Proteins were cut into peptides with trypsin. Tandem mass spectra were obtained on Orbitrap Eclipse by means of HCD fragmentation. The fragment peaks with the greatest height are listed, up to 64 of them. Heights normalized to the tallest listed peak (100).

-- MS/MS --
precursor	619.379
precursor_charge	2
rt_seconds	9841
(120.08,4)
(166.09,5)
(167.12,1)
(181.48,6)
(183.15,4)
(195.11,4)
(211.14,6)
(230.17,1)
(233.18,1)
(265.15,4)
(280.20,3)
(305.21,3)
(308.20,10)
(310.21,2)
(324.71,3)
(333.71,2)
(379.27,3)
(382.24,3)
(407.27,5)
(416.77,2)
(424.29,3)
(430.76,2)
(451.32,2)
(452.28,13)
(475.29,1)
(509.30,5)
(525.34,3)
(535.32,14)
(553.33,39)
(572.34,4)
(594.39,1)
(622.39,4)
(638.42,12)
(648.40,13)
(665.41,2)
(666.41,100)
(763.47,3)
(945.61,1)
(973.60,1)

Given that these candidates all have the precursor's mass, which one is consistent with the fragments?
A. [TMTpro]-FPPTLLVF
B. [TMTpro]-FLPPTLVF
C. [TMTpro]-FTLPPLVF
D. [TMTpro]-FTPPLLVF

[TMTpro]-FTLPPLVF (C).

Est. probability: 0.99
Marked peaks:
Imm-F: 120.08
y1: 166.09
int(PP-28): 167.12
int(LP-28): 183.15
int(PP): 195.11
int(LP): 211.14
y2: 265.15
cleaved tag: 305.21
int(LPP): 308.20
int(PLV): 310.21
int(PPLV): 407.27
a1: 424.29
b1: 452.28
y4: 475.29
a2: 525.34
b2-18: 535.32
b2: 553.33
y5: 572.34
a3: 638.42
b3-18: 648.40
b3: 666.41
b4: 763.47
a6: 945.61
b6: 973.60